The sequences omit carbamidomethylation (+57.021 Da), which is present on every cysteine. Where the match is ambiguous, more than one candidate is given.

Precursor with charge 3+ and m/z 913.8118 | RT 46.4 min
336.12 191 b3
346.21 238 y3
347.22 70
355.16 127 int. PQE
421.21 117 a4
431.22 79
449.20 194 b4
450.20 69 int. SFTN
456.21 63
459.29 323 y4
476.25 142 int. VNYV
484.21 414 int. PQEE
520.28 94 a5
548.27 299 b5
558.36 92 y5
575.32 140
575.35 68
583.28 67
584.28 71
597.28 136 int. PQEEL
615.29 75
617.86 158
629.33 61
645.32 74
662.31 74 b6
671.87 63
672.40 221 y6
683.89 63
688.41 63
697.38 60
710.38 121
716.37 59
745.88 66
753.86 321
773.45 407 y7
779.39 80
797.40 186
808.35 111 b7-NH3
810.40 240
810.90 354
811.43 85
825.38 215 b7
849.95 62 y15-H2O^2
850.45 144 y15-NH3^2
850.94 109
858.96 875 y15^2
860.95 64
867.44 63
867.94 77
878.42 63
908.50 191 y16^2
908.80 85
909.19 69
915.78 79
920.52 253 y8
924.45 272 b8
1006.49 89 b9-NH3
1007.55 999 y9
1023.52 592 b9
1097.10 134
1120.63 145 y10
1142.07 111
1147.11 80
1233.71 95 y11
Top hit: DYGLVNYVVPQEELLSFTNVIAQK
Estimated confidence: secure, 99%
Modifications: none
Elemental formula: C126H195N29O39
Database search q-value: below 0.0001
Residues the ladder does not order: D1-G3, P10-E13, A22-K24

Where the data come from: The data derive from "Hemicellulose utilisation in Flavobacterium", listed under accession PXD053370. The biological material was derived from Flavobacterium sp. F52. Sample conditions: strain: DSM2064 (UW101); material: whole cells; medium: minimal A medium with xyloglucan. The sample was digested using trypsin. Analysis was carried out on Orbitrap Fusion.